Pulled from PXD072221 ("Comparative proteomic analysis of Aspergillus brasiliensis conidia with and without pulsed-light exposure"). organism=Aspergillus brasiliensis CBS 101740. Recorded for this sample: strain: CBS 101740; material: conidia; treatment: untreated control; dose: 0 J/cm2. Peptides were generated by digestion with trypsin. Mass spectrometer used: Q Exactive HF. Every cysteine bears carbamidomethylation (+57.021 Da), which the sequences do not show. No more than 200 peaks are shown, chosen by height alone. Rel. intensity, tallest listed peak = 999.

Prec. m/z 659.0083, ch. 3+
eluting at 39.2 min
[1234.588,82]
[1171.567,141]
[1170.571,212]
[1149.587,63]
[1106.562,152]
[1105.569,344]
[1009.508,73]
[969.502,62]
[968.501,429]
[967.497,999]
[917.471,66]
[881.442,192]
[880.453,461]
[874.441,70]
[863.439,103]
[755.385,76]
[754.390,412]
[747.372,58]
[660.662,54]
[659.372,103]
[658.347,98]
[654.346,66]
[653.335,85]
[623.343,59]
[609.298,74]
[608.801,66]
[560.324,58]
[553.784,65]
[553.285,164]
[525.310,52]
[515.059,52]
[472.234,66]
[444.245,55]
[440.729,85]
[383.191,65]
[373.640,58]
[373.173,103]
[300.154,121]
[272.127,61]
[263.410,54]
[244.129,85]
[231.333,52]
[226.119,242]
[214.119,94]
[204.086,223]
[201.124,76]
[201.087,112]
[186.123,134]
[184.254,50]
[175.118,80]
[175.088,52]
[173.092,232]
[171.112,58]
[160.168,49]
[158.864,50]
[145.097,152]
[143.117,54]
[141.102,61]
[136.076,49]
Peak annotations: {"525.310": "y5", "880.453": "y8 +PEE", "440.729": "y8²⁺", "1105.569": "y10 +PQ", "553.285": "y10²⁺", "1234.588": "y11 +E", "173.092": "b2 +TA", "244.129": "b3 +A", "373.173": "b4 +E", "472.234": "b5 +V", "967.497": "b10", "383.191": "y7-H2O²⁺", "863.439": "y8-NH3", "608.801": "y11-H2O²⁺", "609.298": "y11-NH3²⁺", "226.119": "b3-H2O", "145.097": "a2", "444.245": "a5", "653.335": "p-NH3³⁺", "143.117": "internal GI-CO", "171.112": "internal GI", "201.087": "internal AE", "300.154": "internal AEV", "553.784": "y10²⁺ iso1", "968.501": "b10 iso1", "969.502": "b10 iso2"}
Plausible peptides:
1. TAAEVVGIEPQPEEGIAHK (99%)
PTMs: none
Theoretical neutral mass: 1974.0058 Da
Share of listed intensity explained: 58%
Bond coverage: 9 of 18